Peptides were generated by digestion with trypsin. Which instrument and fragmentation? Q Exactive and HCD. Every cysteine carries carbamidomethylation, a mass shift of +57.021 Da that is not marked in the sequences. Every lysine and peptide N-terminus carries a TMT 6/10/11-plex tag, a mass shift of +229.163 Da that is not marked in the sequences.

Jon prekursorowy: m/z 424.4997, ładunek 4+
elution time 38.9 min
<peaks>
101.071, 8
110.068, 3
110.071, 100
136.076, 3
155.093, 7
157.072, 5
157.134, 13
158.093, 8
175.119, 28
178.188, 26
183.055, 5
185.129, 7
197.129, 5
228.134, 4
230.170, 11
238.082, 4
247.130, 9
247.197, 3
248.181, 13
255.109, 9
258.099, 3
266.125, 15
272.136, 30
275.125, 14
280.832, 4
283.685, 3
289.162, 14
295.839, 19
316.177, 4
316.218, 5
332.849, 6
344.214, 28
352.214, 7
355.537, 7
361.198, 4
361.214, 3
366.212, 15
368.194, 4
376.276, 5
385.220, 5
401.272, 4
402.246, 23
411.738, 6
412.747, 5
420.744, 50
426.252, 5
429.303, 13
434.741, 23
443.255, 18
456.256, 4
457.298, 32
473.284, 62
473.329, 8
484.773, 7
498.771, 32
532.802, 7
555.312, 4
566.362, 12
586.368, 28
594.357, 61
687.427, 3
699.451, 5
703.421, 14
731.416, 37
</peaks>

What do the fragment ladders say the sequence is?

The precursor, m/z 424.4997 with charge state 4+, has neutral mass 1693.970 Da.

Beginning at water plus a proton (19.018), read the y ions from the C-terminus:
y1 175.119: +156.101 = R
y2 289.162: +114.043 = N
y3 402.246: +113.084 = L/I
y4 473.284: +71.038 = A
y5 586.368: +113.084 = L/I
y6 699.451: +113.083 = L/I
Subtracting the last y ion from MH+: 995.53 = an unresolved gap

Beginning at a proton (1.007), read the b ions from the N-terminus:
b1 344.214: +343.207 = N with the terminal +229.16
b2 457.298: +113.084 = L/I
b3 594.357: +137.059 = H
b4 731.416: +137.059 = H

b 731.416 plus y 699.451 differs from the neutral mass plus two protons by 265.12 = a gap that may be H + Q (this step gives no order)

The steps fix NLHH(265.12 Da)LLALNR, where a mass stands for residues that they leave open. Leu and Ile weigh the same, so both are written L.

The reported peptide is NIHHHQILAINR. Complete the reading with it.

- HQ: calculated 265.117, observed 265.12
Its calculated mass is 1693.969 Da, and the precursor gives 1693.970.

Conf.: near certain, 99%
Peak labels:
175.119,y1
289.162,y2
402.246,y3
473.284,y4
586.368,y5
699.451,y6
344.214,b1
457.298,b2
594.357,b3
731.416,b4
366.212,b4++
434.741,b5++
498.771,b6++
332.849,b6+++
555.312,b7++
158.093,y1-NH3
272.136,y2-NH3
385.220,y3-NH3
456.256,y4-NH3
316.218,a1
429.303,a2
566.362,a3
703.421,a4
157.134,internal LA-CO
185.129,internal LA
228.134,internal IN
247.130,internal HH-CO
266.125,internal HQ
275.125,internal HH
101.071,Imm-Q
110.071,Imm-H
230.170,whole tag